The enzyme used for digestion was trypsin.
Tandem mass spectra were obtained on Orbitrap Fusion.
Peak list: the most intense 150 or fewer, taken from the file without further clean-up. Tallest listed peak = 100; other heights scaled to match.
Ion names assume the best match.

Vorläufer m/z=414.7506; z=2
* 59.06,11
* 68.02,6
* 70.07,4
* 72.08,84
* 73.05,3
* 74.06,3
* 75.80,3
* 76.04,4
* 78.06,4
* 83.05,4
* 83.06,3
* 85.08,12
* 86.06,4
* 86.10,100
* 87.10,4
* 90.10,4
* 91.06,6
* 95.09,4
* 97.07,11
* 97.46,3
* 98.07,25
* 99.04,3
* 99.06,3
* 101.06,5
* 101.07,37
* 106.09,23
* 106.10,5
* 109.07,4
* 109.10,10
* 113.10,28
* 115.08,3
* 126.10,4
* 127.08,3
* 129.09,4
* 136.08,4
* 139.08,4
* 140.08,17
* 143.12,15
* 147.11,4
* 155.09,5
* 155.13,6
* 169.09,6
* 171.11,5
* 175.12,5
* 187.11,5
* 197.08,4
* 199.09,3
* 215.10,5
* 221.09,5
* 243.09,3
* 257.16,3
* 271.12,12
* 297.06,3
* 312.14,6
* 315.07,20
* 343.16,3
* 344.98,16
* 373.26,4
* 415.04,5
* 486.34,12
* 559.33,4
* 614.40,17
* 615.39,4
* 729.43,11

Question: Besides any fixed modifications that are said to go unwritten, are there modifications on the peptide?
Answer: No, there is none to report.

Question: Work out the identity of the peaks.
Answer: y1 +R at 175.12, y3 +VV at 373.26, y4 +L at 486.34, y6 +GA at 614.40, y7 +D at 729.43, b2 +VD at 215.10, b4 +GA at 343.16, y2-17 at 257.16, a2 at 187.11, Imm-V at 72.08, Imm-L/I at 86.10, Imm-L/I iso1 at 87.10

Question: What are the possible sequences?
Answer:
* VDGALVVR | 95%

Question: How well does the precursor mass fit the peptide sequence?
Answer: Using the theoretical m/z of 414.7505, one obtains an error of +0.2 ppm.

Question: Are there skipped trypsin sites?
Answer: There are none.

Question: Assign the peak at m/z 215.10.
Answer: Identity of m/z 215.10: b2 - the first 2 residues (VD), charge 1+.